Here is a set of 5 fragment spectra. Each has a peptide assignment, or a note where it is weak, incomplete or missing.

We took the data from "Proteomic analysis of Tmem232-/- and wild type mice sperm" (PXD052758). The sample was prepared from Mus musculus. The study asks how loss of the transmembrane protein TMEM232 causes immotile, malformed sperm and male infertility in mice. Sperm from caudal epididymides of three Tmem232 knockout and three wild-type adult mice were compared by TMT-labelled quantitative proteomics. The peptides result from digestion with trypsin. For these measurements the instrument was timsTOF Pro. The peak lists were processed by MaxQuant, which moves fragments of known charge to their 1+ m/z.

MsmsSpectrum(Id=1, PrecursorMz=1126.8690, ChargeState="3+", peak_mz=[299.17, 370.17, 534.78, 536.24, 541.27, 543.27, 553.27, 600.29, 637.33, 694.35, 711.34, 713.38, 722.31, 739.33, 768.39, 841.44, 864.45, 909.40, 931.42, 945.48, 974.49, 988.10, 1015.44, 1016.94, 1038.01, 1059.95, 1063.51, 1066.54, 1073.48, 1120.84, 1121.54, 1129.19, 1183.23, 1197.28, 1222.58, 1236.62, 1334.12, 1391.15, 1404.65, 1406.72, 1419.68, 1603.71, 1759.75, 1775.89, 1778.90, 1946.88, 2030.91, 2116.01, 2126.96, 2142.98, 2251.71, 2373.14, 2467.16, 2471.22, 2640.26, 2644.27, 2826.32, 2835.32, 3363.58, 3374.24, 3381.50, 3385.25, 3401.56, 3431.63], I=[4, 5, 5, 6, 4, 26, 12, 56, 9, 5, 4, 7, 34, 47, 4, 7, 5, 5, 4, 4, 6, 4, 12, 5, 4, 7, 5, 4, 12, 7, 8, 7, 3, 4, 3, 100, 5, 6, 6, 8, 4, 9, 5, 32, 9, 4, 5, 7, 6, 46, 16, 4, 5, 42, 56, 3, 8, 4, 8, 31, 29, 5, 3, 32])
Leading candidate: GNVGPQGEP[Oxidation]GPP[Oxidation]GQQGNP[Oxidation]GAQGLP[Oxidation]GPQGAIGPP[Oxidation]GEK (very low)
Marked peaks: {"internal QGL": 299.17, "internal P[Oxidation]GAQ": 370.17, "b6-NH3": 536.24, "y5": 543.27, "b6": 553.27, "y6": 600.29, "a8": 711.34, "y7": 713.38, "b8-NH3": 722.31, "b8": 739.33, "y9": 841.44, "b10": 909.40, "y20++": 945.48, "y22++": 1038.01, "y11": 1066.54, "y24-H2O++": 1121.54, "y13": 1236.62, "y30-H2O++": 1404.65, "y15": 1406.72, "b17": 1603.71, "y19": 1775.89, "b23": 2142.98, "y25": 2373.14, "y28": 2640.26, "y30": 2826.32}

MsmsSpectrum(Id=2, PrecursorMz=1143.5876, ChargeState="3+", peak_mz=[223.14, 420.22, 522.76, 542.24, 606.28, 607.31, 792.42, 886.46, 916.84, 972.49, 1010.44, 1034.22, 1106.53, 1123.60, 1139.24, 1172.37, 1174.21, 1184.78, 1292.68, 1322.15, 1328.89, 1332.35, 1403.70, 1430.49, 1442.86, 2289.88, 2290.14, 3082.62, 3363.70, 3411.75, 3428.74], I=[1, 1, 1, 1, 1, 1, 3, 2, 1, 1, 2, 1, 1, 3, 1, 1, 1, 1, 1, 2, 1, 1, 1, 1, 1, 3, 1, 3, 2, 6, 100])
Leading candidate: no confident match

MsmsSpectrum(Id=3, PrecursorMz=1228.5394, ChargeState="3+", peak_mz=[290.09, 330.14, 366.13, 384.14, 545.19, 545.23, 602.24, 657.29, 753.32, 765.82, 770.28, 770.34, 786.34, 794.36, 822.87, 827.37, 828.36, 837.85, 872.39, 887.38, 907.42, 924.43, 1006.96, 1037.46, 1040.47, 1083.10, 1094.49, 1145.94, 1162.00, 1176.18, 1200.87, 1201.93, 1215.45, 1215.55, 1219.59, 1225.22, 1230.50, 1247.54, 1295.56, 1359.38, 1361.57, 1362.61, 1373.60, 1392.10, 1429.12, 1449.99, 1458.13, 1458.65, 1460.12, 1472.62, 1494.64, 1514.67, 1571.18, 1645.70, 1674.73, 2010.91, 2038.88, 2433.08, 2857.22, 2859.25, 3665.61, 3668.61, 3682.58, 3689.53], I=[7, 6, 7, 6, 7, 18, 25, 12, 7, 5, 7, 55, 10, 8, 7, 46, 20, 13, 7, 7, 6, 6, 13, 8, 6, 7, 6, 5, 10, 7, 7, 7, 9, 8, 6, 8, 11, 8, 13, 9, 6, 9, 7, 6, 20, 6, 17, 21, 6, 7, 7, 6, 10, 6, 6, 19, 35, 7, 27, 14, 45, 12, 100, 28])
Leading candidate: GSQGSQGPAGPP[Oxidation]GPP[Oxidation]GP[Oxidation]P[Oxidation]GPP[Oxidation]GVSGGGYDFGFEGDFYR (very low) or GSQGSQGPAGPP[Oxidation]GPP[Oxidation]GPP[Oxidation]GP[Oxidation]P[Oxidation]GVSGGGYDFGFEGDFYR (very low)
Same sequence; the site is what is uncertain.
Marked peaks under the best match: {"b4": 330.14, "b6": 545.23, "b7": 602.24, "y5": 657.29, "b9-NH3": 753.32, "b9": 770.34, "y6": 786.34, "b10": 827.37, "y15-H2O++": 828.36, "b11": 924.43, "b12": 1037.46, "b13": 1094.49, "y22++": 1162.00, "y25++": 1295.56, "y28++": 1429.12, "y12": 1472.62, "b23": 2010.91, "y28": 2857.22}

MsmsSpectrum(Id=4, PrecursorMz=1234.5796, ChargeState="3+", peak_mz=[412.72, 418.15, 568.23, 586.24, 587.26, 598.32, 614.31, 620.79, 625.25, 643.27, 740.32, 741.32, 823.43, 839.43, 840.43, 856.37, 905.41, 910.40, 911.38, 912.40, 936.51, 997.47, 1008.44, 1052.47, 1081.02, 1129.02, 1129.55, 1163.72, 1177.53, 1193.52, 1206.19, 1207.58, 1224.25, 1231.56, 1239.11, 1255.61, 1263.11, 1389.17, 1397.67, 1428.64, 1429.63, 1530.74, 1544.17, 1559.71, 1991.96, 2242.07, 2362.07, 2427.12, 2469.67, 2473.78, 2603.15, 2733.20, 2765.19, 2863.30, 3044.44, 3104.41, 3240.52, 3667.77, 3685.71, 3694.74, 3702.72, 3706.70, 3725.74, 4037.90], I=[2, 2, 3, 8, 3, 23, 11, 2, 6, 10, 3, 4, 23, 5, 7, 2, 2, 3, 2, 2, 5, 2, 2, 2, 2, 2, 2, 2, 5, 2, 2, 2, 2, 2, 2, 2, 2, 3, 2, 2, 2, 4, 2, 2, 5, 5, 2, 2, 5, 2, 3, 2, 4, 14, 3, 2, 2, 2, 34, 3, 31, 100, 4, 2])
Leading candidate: TGDSGPAGPP[Oxidation]GPP[Oxidation]GPPGP[Oxidation]P[Oxidation]GPPSGGYDFSFLPQPPQEK (very low)
Marked peaks: {"b7-H2O": 568.23, "b7": 586.24, "y5": 598.32, "b8-H2O": 625.25, "b8": 643.27, "b9": 740.32, "y7": 823.43, "b11": 910.40, "y8": 936.51, "y20++": 1081.02, "y21-NH3++": 1129.02, "b14": 1177.53, "y24++": 1263.11, "b17": 1428.64, "b33": 3104.41}

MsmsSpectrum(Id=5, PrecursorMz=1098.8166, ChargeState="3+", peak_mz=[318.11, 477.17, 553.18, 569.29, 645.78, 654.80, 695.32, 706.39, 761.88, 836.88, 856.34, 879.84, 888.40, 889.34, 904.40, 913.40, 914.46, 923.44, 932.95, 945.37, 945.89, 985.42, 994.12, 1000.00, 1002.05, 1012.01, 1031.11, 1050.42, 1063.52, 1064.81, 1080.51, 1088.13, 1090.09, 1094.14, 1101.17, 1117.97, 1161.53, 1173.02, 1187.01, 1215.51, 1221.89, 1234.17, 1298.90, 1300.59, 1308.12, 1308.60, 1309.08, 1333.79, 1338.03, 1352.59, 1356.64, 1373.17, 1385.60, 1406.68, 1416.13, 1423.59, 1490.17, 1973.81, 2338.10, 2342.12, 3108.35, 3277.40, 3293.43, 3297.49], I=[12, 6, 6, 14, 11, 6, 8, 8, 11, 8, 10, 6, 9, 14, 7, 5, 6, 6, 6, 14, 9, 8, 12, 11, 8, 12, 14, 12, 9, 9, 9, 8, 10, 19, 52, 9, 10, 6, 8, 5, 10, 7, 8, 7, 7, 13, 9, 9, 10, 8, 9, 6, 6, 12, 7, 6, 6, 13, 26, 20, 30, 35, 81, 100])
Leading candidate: unassigned